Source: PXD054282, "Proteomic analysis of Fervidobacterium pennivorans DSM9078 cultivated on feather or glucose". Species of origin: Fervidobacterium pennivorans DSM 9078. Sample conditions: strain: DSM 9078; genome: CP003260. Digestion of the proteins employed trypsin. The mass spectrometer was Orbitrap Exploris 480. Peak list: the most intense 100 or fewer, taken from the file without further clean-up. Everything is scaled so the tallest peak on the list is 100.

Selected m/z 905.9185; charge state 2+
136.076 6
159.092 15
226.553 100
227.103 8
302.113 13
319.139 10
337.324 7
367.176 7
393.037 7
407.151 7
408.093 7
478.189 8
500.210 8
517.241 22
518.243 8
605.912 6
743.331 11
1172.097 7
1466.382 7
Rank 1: DAYGAYTVINPEPTWN, 90%
Elemental formula: C83H115N19O27; Calculated monoisotopic mass: 1809.8210 Da; Backbone bonds with an ion: 5 of 15; Protein match: Uncharacterized protein (Ferpe_1924, H9UEN0); Protein positions: 421-436; Observed mass: 1809.822 Da; Termini: one end was not made by the enzyme
Peak identities:
136.08  Imm-Y
159.09  Imm-W
302.11  y2-NH3
319.14  y2
407.15  b4
478.19  b5
500.21  y4-NH3
517.24  y4
518.24  y4 isotope
743.33  y6